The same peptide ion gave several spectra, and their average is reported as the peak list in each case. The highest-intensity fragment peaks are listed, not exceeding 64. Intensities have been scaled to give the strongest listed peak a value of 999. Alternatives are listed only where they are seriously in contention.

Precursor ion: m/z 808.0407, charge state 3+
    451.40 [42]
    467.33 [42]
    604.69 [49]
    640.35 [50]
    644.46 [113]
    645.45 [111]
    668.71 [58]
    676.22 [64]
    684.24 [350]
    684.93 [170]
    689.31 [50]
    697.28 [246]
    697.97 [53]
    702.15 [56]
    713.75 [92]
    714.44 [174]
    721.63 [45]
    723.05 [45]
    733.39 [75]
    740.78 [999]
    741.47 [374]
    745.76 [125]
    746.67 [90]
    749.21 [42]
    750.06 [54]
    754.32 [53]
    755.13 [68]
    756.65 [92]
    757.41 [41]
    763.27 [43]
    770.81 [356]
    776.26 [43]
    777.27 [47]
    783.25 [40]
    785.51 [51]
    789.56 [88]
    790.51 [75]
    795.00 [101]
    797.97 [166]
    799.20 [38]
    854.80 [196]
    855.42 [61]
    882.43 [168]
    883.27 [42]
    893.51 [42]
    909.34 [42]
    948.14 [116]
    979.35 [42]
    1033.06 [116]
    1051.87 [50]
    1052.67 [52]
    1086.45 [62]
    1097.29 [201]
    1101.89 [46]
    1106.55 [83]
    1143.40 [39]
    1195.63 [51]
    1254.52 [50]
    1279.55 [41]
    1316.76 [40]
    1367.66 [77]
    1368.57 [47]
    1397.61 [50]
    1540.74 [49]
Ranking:
1. (+304.21)-C(+57.02)SSDYAYGAGGFPAWGIQPN [0.90]
Modified residues: an iTRAQ 8-plex tag on the N-terminus and carbamidomethylation on C1
Theoretical neutral mass: 2421.1003 Da
Bonds covered: 9 of 19
Organism: Arabidopsis thaliana
Explained peaks:
697.28	b11^2+ or y6-NH3
714.44	y6
754.32	b4
770.81	b12^2+
785.51	y7
854.80	b14^2+
882.43	y8
883.27	y8 M+1
948.14	b15^2+
1033.06	b17^2+
1086.45	y10
1097.29	b18^2+
1279.55	b9
1540.74	b12

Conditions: The analysed material came from Arabidopsis thaliana. Fragmentation technique: CID. Fragment masses are of low resolution, good to about 0.5 m/z.